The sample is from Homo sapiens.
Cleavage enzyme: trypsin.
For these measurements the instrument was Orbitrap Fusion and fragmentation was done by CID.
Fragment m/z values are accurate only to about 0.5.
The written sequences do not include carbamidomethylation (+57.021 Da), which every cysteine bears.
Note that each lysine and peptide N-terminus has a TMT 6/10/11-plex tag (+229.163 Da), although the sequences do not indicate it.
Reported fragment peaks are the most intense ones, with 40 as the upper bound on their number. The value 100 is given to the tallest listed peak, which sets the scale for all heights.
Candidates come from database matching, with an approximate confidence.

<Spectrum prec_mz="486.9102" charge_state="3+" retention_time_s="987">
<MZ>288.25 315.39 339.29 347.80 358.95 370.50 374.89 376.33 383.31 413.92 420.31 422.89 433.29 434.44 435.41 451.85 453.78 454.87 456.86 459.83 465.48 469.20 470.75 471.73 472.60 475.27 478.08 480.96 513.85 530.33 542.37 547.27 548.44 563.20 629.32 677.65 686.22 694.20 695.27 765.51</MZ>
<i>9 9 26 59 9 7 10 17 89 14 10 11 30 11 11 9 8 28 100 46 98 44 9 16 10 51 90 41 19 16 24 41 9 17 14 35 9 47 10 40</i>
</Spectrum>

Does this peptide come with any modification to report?
Yes; oxidation on M3 and oxidation on M6.

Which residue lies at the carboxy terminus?
Lysine [K].

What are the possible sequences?
DAM[+15.9949]MAM[+15.9949]NGK [probable, 90%]

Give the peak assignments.
y1 376.33; y2 433.29; y3 547.27; b3 563.20; b6++ 456.86; b7++ 513.85; b8++ 542.37; y3-NH3 530.33; y4++ or b4++ 347.80; y5++ or b5++ 383.31; b4 or y4 694.20; y5 or b5 765.51; prec-H2O+++ 480.96; y2 iso1 434.44; y3 iso1 548.44

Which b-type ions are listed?
b3, b6, b7 and b8.

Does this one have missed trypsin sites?
No, none.